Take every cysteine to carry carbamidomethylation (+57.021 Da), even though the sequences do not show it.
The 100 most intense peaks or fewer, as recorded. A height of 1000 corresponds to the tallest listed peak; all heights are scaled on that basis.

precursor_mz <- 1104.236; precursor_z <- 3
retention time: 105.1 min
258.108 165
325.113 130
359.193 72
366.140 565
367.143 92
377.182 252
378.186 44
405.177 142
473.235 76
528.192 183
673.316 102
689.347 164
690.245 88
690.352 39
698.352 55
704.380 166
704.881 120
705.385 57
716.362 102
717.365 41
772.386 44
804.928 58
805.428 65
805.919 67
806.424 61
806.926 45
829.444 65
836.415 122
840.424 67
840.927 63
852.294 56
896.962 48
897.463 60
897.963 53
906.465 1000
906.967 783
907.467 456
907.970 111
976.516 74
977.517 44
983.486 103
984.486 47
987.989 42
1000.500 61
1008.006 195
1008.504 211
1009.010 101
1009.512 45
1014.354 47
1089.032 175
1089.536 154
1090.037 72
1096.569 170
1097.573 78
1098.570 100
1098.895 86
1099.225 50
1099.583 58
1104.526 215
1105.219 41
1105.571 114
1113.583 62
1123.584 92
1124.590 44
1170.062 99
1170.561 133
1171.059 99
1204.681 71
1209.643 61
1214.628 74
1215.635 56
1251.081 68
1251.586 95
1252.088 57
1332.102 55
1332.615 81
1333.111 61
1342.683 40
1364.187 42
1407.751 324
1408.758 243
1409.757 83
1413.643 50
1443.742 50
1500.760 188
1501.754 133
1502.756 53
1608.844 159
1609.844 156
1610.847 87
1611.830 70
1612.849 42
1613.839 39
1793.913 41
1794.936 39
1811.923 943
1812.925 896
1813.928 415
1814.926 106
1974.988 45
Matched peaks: y3+ = 359.193, y4+ = 473.235, y6+ = 673.316, y7+ = 772.386, y9+ = 1000.500, y10+ = 1113.583, y11+ = 1214.628, y12+ = 1342.683, y13+ = 1443.742, y14+ = 1500.760, b11+ = 1209.643, b16++ = 805.919, y10-NH3+ = 1096.569, b17-H2O++ = 840.424, b18-NH3+ = 1793.913, b18-H2O++ = 896.962, b18-NH3++ = 897.463, parent-NH3+++ = 1098.570, b16++ isotope = 806.424, b16++ 2nd isotope = 806.926, b17-H2O++ isotope = 840.927, b18-NH3++ isotope = 897.963, y10-NH3+ isotope = 1097.573, parent-NH3+++ isotope = 1098.895, parent-NH3+++ 2nd isotope = 1099.225, y11+ isotope = 1215.635, y14+ isotope = 1501.754, y14+ 2nd isotope = 1502.756
Assignment: QSWDGPKPISIVGSTGSIGTQTLDIVAENPDK (confidence 99%)
Mods: none | Formula: C144H232N38O51 | Monoisotopic mass: 3309.6729 Da | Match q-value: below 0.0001 | Measured neutral mass: 3309.686 Da | Order not fixed by the main ion series: Q1-I11, V12-G16, S17-I18, D24-I25, A27-E28, P30-K32

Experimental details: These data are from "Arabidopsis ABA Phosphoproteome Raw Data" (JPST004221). The sample is from Arabidopsis thaliana. Recorded for this sample: strain: Col-0; genotype: wild type; material: shoot; treatment: abscisic acid (ABA); dose: 50 µM; time: 90 min; extract: phosphopeptide enrichment (HAMMOC). Digestion: trypsin. MS2 spectra: HCD, acquired on Q Exactive.